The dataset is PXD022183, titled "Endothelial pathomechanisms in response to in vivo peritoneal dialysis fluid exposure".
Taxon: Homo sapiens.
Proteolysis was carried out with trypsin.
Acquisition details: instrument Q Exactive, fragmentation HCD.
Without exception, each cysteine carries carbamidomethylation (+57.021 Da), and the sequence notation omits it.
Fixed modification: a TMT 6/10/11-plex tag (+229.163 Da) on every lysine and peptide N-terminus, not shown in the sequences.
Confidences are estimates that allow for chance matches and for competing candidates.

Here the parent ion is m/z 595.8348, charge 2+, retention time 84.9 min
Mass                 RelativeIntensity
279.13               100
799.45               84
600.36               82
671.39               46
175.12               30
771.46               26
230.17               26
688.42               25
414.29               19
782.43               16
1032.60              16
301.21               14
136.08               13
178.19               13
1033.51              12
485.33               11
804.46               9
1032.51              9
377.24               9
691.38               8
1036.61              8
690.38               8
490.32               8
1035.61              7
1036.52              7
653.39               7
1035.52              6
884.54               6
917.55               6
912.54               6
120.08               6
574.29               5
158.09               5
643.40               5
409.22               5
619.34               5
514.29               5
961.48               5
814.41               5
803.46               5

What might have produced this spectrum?
1) ALADAQIPY, 0.99

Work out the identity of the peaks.
279.13 → y_2
301.21 → b_1
414.29 → b_2
485.33 → b_3
600.36 → b_4
671.39 → b_5
799.45 → b_6
912.54 → b_7
574.29 → y_5-NH3
653.39 → b_5-H2O
782.43 → b_6-NH3
643.40 → a_5
771.46 → a_6
884.54 → a_7
136.08 → Y immonium
230.17 → tag ion

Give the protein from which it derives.
Sterol carrier protein 2 (SCP2, P22307), residues 46 to 54.